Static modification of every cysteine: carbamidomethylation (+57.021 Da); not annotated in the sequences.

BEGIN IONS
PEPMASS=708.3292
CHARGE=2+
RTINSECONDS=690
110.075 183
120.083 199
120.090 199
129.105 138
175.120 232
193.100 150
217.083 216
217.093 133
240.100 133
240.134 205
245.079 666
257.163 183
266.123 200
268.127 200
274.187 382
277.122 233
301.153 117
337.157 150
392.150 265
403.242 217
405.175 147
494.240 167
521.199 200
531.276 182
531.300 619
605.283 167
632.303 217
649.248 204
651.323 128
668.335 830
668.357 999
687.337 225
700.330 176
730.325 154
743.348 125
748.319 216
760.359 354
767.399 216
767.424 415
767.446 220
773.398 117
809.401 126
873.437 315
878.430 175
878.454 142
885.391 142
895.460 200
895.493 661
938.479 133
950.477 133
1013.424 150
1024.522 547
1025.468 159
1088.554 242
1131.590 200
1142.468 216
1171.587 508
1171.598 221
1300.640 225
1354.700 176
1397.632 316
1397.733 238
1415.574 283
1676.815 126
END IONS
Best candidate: DEFEQVHQEVR, 99%
PTMs: none
Molecular formula: C60H90N18O22
Precursor mass error: -2.7 ppm
Intensity explained: 46%
Measured neutral mass: 1414.644 Da
Marked peaks: 110.075 immonium H | 120.083 immonium F | 175.120 y1 | 217.083 a2 | 245.079 b2 | 257.163 y2-NH3 | 274.187 y2 | 392.150 b3 | 494.240 int. EQVH | 521.199 b4 | 531.300 y4 | 649.248 b5 | 651.323 y5-NH3 | 668.357 y5 | 748.319 b6 | 767.424 y6 | 878.454 y7-NH3 | 885.391 b7 | 895.460 y7 | 1013.424 b8 | 1024.522 y8 | 1142.468 b9 | 1171.587 y9 | 1300.640 y10

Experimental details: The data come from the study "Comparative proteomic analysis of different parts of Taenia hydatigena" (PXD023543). The material is from Taenia hydatigena. Digestion of the proteins employed trypsin. Acquisition was done on TripleTOF 5600.